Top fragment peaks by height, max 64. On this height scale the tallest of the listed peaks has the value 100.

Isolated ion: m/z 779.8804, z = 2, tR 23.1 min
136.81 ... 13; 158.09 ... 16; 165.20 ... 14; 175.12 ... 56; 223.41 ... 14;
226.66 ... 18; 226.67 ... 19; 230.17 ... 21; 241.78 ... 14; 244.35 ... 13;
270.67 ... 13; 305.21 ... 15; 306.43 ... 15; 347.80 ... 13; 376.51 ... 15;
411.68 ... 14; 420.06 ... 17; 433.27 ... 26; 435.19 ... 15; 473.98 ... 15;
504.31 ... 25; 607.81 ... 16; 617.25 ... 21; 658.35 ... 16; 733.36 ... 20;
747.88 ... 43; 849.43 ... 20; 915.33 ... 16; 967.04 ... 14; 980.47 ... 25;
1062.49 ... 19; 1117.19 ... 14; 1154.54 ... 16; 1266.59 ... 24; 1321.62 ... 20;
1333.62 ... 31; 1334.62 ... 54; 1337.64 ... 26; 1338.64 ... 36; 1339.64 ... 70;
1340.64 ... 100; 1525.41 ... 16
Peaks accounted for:
ion	m/z
y_1 +R	175.12
b_1 +[TMTpro]-Q	433.27
b_2 +A	504.31
b_5 +EES	849.43
b_6 +M	980.47
y_1-NH3	158.09
y_7-CH4SO	733.36
y_10-CH4SO	1062.49
prec-CH4SO 2+	747.88
tag ion	305.21
Possible peptides:
1. [TMTpro]-QAEESMVASM[Oxidation]R, favoured
2. [TMTpro]-QAEESM[Oxidation]VASMR, outside chance
The fragments leave the site open.
Protein match: ADP-ribosylation factor GTPase-activating protein 2 (ARFGAP2, Q8N6H7)
Protein's organism: Homo sapiens
Precursor neutral mass: 1557.746 Da

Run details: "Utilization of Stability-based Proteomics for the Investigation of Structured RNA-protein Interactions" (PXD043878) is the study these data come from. The sample originates from Homo sapiens. The protease here was trypsin. Spectra from Orbitrap Exploris 480, fragmentation method HCD.